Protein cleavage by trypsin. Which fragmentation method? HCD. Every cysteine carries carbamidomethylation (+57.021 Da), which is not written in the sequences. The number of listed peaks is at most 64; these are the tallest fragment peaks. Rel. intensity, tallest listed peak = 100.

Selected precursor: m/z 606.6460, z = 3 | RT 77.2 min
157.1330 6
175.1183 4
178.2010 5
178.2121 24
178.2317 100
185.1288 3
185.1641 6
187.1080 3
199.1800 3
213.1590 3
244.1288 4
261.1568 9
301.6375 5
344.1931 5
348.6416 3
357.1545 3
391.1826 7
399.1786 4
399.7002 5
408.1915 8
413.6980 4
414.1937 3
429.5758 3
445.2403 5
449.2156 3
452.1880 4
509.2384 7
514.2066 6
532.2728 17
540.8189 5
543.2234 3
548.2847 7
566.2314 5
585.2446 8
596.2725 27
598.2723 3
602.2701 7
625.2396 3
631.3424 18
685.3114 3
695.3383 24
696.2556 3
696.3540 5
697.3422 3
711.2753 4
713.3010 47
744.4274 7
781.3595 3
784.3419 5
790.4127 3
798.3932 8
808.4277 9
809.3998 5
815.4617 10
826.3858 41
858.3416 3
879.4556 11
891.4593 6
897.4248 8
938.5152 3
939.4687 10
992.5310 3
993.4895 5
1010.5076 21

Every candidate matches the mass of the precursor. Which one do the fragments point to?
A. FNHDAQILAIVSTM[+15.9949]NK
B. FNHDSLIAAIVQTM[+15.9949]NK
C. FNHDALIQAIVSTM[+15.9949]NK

FNHDAQILAIVSTM[+15.9949]NK, candidate A. How many b and y ions does each candidate match? 16 for A, 5 for B and 12 for C.

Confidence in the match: near certain, 99%
Assigned peaks:
internal LA-CO 157.1330
internal LA 185.1288
internal IV-CO 185.1641
internal VS 187.1080
internal IV 213.1590
y2-NH3 244.1288
y2 261.1568
y3-CH4SO 344.1931
b6-NH3 2+ 348.6416
b6 2+ 357.1545
b3 399.1786
y3 408.1915
b7 2+ 413.6980
y4-CH4SO 445.2403
internal HDAQ 452.1880
y4 509.2384
b4 514.2066
y5-CH4SO 532.2728
b5 585.2446
y5 596.2725
y6-CH4SO 631.3424
a6 685.3114
y6 695.3383
b6 713.3010
y7-CH4SO 744.4274
y7-H2O 790.4127
a7 798.3932
y7 808.4277
y8-CH4SO 815.4617
b7 826.3858
y8 879.4556
b8 939.4687
b9-NH3 993.4895
b9 1010.5076